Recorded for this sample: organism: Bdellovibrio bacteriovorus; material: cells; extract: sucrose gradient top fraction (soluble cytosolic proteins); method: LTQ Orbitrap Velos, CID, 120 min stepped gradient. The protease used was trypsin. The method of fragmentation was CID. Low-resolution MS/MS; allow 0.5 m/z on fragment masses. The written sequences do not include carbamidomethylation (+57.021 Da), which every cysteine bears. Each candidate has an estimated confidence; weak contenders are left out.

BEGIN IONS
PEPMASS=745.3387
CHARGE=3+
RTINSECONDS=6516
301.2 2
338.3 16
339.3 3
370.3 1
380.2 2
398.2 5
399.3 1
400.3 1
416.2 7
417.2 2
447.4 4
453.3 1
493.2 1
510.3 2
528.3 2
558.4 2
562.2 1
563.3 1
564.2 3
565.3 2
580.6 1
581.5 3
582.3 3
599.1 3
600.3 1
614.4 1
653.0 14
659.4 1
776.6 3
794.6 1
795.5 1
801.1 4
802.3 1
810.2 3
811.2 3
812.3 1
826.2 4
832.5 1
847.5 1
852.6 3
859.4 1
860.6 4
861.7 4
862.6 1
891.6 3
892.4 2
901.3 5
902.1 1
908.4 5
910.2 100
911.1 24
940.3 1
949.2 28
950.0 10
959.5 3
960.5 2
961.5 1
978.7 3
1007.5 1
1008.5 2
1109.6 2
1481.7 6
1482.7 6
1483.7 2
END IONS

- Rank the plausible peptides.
  DYHPTAFGRDDIYVMDYR
Conf.: confident

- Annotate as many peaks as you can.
  - 338.3: y2
- 959.5: y7
- 910.2: y15²⁺
- 978.7: y16²⁺
- 653.0: y16³⁺
- 416.2: b3
- 776.6: b13²⁺
- 826.2: b14²⁺
- 891.6: b15²⁺
- 949.2: b16²⁺
- 852.6: y14-H2O²⁺
- 398.2: b3-H2O
- 399.3: b3-H2O isotope
- 417.2: b3 isotope
- 960.5: y7 isotope